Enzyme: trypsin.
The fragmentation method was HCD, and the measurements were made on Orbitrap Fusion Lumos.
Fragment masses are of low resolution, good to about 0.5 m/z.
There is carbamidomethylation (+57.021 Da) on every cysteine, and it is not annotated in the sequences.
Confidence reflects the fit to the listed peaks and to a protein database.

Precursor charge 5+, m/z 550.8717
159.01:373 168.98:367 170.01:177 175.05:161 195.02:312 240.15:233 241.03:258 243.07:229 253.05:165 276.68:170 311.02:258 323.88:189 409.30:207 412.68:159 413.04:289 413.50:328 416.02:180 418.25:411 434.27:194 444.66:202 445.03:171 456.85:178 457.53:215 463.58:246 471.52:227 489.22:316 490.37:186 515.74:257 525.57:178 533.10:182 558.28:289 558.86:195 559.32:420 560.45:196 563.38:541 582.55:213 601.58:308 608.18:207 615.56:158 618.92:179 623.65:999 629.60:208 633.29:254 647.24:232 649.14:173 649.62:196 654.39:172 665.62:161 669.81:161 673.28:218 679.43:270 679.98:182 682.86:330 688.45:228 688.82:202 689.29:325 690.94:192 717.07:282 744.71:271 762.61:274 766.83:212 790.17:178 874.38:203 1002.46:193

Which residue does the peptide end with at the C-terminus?
That is arginine (R).

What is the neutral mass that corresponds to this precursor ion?
It comes to 2749.322 Da, via (m/z − 1.00728) × 5.

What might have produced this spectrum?
WHHEEEKMGVLEEGGKGKEAAGSVR
Confidence: high
Competing matches: n/a

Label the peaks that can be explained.
imm W 159.01; y1 175.05; y8++ 409.30; y4 418.25; y5 489.22; y12++ 558.86; y13++ 623.65; b11++ 688.82; y7 689.29; y9 874.38; y10 1002.46

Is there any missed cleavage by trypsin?
Yes: after K7, K16 and K18 (3 in all).

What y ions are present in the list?
y1, y4, y5, y7, y8, y9, y10, y12 and y13.

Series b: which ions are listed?
b11.

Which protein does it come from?
G patch domain-containing protein 4 (GPATCH4, Q5T3I0), residues 296 to 320.